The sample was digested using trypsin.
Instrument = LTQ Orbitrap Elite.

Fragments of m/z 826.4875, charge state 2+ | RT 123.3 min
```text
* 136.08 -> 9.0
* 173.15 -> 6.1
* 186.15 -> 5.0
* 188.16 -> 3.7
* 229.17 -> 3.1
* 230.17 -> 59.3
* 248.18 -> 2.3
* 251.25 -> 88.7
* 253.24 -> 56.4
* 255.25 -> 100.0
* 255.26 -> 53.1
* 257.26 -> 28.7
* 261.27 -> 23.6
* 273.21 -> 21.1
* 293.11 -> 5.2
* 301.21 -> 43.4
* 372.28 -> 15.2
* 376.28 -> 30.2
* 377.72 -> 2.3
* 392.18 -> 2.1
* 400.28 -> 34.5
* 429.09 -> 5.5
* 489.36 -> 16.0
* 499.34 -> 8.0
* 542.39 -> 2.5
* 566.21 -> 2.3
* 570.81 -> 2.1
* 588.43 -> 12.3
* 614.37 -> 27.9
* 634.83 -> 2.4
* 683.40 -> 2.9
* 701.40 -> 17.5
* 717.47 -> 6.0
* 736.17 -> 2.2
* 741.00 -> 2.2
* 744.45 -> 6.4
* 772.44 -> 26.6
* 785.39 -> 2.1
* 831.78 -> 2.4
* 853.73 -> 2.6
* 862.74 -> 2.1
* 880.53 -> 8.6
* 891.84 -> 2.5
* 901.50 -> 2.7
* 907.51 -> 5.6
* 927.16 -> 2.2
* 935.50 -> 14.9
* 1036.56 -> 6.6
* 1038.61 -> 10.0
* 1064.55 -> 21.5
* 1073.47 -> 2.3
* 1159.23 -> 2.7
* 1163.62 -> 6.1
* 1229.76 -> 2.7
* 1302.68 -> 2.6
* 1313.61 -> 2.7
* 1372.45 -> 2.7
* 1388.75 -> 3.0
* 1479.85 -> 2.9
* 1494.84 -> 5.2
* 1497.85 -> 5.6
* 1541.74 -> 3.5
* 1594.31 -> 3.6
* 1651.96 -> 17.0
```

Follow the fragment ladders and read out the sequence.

Charge 2+ and m/z 826.4875 put the neutral mass of the precursor at 1650.960 Da.

The y ions, taken from the C-terminus, build up from water plus a proton (19.018):
y1 376.28: +357.26 = K(+229.16)
y2 489.36: +113.08 = L/I
y3 588.43: +99.07 = V
y4 717.47: +129.04 = E
y5 880.53: +163.06 = Y
y7 1038.61: +158.08 = a gap that may be A + S, or G + T (this step gives no order)
MH+ minus the last y ion: 613.36 = an unread stretch

b ladder, read from the N-terminal end, beginning with a proton (1.007):
b1 301.21: +300.20 = A with the terminal +229.16
b2 400.28: +99.07 = V
b3 499.34: +99.06 = V
b4 614.37: +115.03 = D
b5 701.40: +87.03 = S
b6 772.44: +71.04 = A
b7 935.50: +163.06 = Y
b8 1064.55: +129.05 = E
b9 1163.62: +99.07 = V
Going from the last b ion to the whole peptide (MH+ minus water): 470.34 = a gap that may be K(+229.16) + L/I (this step gives no order)

With a calculated mass of 1650.960 Da, [TMT6plex]-AVVDSAYEVIK[TMT6plex] is the matched peptide. The ladders do not distinguish L from I.

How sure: 99%
Annotated peaks: {"y1": 376.28, "y2": 489.36, "y3": 588.43, "y4": 717.47, "y5": 880.53, "y7": 1038.61, "b1": 301.21, "b2": 400.28, "b3": 499.34, "b4": 614.37, "b5": 701.40, "b6": 772.44, "b7": 935.50, "b8": 1064.55, "b9": 1163.62, "b5-H2O": 683.40, "a1": 273.21, "a2": 372.28, "a7": 907.51, "p": 1651.96, "Imm-Y": 136.08, "whole tag": 230.17}